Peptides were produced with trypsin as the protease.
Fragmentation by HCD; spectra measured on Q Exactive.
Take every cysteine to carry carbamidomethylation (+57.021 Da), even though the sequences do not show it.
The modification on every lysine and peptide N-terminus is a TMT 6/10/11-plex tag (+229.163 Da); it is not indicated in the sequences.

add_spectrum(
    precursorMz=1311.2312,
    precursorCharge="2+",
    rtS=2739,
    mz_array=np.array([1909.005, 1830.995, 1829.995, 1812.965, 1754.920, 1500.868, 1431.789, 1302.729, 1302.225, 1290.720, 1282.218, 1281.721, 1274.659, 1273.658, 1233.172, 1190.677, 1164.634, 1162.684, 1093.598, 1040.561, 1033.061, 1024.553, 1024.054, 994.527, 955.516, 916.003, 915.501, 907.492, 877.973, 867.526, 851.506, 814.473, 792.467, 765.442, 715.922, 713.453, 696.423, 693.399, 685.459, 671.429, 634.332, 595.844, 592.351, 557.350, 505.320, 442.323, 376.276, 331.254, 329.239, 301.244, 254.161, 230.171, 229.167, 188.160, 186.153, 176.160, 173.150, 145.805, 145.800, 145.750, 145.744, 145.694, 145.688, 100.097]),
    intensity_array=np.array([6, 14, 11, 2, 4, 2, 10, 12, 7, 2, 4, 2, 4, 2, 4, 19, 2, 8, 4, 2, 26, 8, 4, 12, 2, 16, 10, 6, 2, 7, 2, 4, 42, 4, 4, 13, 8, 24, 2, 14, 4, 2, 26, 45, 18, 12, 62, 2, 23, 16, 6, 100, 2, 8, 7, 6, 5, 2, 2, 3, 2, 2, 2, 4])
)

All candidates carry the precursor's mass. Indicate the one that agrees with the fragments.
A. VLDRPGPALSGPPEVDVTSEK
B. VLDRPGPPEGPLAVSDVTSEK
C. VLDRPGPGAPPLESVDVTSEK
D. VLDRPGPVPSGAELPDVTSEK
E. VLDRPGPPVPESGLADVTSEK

It's B: VLDRPGPPEGPLAVSDVTSEK. b and y ions that find a matching peak: 17 for A, 22 for B, 18 for C, 17 for D and 17 for E.

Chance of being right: 99%
Labelled peaks: cleaved tag at 230.171; y1 at 376.276; b3 at 557.350; y5 at 792.467; y18++ at 1033.061; y3 at 592.351; y4 at 693.399; b1 at 329.239; b9 at 1190.677; y2 at 505.320; a1 at 301.244; b16++ isotope at 916.003; b16 isotope at 1830.995; b4 at 713.453; precursor-NH3++ at 1302.729; y7 at 994.527; b2 at 442.323; b16 at 1829.995; b16++ at 915.501; y12 at 1431.789; y18-NH3++ at 1024.553; a9 at 1162.684; b4-NH3 at 696.423; b6 at 867.526; precursor-H2O++ at 1302.225; y6 at 907.492; internal-RP at 254.161; y17 at 1909.005; y8 at 1093.598; y18-H2O++ at 1024.054; b14++ at 814.473; y15++ at 877.973; b16-NH3 at 1812.965; a4 at 685.459; y9 at 1164.634